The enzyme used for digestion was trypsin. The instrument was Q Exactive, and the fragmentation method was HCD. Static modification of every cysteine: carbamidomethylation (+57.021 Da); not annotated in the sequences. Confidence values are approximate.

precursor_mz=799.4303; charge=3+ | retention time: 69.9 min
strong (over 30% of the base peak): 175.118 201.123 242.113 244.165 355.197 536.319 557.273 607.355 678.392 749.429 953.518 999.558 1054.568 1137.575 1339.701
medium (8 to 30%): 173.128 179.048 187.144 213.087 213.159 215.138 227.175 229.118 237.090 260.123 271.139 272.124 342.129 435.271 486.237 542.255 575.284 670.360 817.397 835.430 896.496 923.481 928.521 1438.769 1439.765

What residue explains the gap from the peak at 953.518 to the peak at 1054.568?
Peak-to-peak difference 101.050; matches threonine (T), residue mass 101.048.

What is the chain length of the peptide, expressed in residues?
The peptide is 25 residues long.

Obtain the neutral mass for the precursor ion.
2395.269 Da, i.e. (m/z − 1.00728) × 3.

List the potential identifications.
SATLMALGGGVVGDITGFAAATFLR
Confidence in the match: 99%

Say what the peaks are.
175.12 (y1); 435.27 (y3); 536.32 (y4); 607.36 (y5); 678.39 (y6); 749.43 (y7); 896.50 (y8); 953.52 (y9); 1054.57 (y10); 1339.70 (y13); 1438.77 (y14); 260.12 (b3); 575.28 (b6); 242.11 (b3-H2O); 355.20 (b4-H2O); 486.24 (b5-H2O); 557.27 (b6-H2O); 187.14 (int(TL-CO)); 201.12 (int(DI-CO)); 215.14 (int(TL)); 229.12 (int(DI)); 271.14 (int(GGGV)); 272.12 (int(VGD)); 1439.77 (y14 M+1)

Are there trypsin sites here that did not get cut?
No missed sites.

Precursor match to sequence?
+5.0 ppm, based on a calculated m/z of 799.4263.

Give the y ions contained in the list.
y1, y3, y4, y5, y6, y7, y8, y9, y10, y13 and y14.

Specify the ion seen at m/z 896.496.
Assignment for m/z 896.496: y8, i.e. the last 8 residues (FAAATFLR), charge 1+.